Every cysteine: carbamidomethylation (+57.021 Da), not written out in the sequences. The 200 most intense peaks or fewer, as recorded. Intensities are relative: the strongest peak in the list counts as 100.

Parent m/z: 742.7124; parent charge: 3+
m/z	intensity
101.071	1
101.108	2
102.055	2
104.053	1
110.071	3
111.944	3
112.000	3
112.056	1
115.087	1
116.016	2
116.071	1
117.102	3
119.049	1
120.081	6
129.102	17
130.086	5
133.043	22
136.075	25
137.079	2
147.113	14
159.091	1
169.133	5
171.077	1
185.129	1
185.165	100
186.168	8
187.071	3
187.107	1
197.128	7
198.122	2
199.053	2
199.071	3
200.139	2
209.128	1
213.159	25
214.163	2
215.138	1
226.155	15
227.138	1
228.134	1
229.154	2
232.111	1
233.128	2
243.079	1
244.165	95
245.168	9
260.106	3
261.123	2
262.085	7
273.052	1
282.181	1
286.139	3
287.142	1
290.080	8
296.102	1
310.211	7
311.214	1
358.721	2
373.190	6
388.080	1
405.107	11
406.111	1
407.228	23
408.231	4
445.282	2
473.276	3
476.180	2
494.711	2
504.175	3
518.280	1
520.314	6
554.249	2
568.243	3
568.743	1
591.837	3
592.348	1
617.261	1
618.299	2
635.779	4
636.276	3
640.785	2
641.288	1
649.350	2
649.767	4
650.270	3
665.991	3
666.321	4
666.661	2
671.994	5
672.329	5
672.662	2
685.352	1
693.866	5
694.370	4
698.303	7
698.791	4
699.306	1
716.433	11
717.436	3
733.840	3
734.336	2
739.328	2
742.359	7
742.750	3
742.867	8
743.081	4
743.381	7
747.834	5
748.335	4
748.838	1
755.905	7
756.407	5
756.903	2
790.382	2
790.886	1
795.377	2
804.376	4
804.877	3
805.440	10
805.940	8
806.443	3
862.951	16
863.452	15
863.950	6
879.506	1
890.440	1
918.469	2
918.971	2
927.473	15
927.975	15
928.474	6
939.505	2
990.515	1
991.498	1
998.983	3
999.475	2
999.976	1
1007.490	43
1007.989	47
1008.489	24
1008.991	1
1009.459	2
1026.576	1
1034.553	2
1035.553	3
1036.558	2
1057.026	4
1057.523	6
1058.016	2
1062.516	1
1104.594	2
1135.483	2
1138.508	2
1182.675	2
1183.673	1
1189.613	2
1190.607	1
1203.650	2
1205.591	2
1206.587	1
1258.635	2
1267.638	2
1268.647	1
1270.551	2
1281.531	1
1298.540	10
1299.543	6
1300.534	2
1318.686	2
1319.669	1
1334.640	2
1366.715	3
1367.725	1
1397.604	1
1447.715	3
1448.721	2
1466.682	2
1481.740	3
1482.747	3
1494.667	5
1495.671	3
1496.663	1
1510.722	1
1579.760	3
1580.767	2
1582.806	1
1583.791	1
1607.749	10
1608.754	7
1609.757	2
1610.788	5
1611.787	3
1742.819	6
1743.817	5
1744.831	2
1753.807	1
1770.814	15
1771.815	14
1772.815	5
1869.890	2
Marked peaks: 147.113 [y1 +K], 244.165 [y2 +P], 407.228 [y3 +Y], 520.314 [y4 +L], 716.433 [y6 +PV], 358.721 [y6 2+], 1182.675 [y9 +RFY], 591.837 [y9 2+], 649.350 [y10 2+ +D], 755.905 [y12 2+ +NV], 805.440 [y13 2+ +V], 862.951 [y14 2+ +D], 927.473 [y15 2+ +E], 1007.490 [y16 2+ +C], 671.994 [y16 3+], 1057.026 [y17 2+ +V], 213.159 [b2 +LV], 373.190 [b3 +C], 617.261 [b5 +ED], 1607.749 [b13], 804.376 [b13 2+], 129.102 [y1-H2O], 130.086 [y1-NH3], 226.155 [y2-H2O], 227.138 [y2-NH3], 918.469 [y15-H2O 2+], 998.983 [y16-NH3 2+], 795.377 [b13-H2O 2+], 185.165 [a2], 1579.760 [a13], 169.133 [internal-PV-CO], 197.128 [internal-PV], 232.111 [internal-VC-CO], 233.128 [internal-YP-CO], 260.106 [internal-VC], 261.123 [internal-YP], 262.085 [internal-CE-CO], 290.080 [internal-CE], 310.211 [internal-PVL], 405.107 [internal-CED], 473.276 [internal-YPVL], 504.175 [internal-VCED], 101.108 [immonium K], 102.055 [immonium E], 120.081 [immonium F], 133.043 [immonium C(cam)], 136.075 [immonium Y], 137.079 [immonium Y iso1], 186.168 [a2 iso1], 214.163 [b2 iso1], 245.168 [y2 iso1], 311.214 [internal-PVL iso1], 406.111 [internal-CED iso1], 408.231 [y3 iso1], 672.329 [y16 3+ iso1], 672.662 [y16 3+ iso2], 717.436 [y6 iso1], 756.407 [y12 2+ iso1], 756.903 [y12 2+ iso2], 804.877 [b13 2+ iso1], 805.940 [y13 2+ iso1], 806.443 [y13 2+ iso2], 863.452 [y14 2+ iso1], 863.950 [y14 2+ iso2], 918.971 [y15-H2O 2+ iso1], 927.975 [y15 2+ iso1], 928.474 [y15 2+ iso2], 1007.989 [y16 2+ iso1], 1008.489 [y16 2+ iso2], 1008.991 [y16 2+ iso3], 1057.523 [y17 2+ iso1], 1058.016 [y17 2+ iso2], 1183.673 [y9 iso1], 1580.767 [a13 iso1], 1608.754 [b13 iso1], 1609.757 [b13 iso2]
Putative IDs:
1. LVCEDVNVDRFYPVLYPK | very strong
Modifications: only the fixed ones | Elemental formula: C103H156N24O29S | Species: Homo sapiens

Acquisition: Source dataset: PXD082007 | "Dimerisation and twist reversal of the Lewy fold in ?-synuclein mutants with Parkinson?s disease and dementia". organism=Homo sapiens. For digestion, trypsin was used. Precursor fragmentation: HCD.